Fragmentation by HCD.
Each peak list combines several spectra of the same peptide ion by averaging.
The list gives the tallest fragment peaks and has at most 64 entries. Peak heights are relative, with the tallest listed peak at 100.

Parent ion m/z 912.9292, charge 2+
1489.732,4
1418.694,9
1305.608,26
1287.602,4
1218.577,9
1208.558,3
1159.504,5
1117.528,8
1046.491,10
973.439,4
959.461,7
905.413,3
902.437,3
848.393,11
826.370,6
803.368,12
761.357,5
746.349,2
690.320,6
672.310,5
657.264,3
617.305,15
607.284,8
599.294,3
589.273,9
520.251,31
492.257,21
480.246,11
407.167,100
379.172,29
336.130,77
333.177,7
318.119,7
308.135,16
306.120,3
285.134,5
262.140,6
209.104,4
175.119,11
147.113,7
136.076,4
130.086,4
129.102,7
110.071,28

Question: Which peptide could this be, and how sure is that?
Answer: Q(pyro)SHAISTASGVGEHFADK
Confidence: very strong

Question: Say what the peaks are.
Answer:
110.071 imm H
129.102 y1-H2O+
130.086 y1-NH3+
147.113 y1+
209.104 internal HA
262.140 y2+
285.134 internal HF
308.135 a3+
318.119 b3-H2O+
333.177 y3+
336.130 b3+
379.172 a4+
407.167 b4+
480.246 y4+
492.257 a5+
520.251 b5+
589.273 b6-H2O+
599.294 y5-H2O+
607.284 b6+
617.305 y5+
690.320 b7-H2O+
746.349 y6+
761.357 b8-H2O+
803.368 y7+
848.393 b9-H2O+
902.437 y8+
905.413 b10-H2O+
959.461 y9+
1046.491 y10+
1117.528 y11+
1208.558 b13+
1218.577 y12+
1287.602 y13-H2O+
1305.608 y13+
1418.694 y14+
1489.732 y15+

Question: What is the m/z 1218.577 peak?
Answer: It is y12+ at m/z 1218.577: the last 12 residues (TASGVGEHFADK), charge 1+.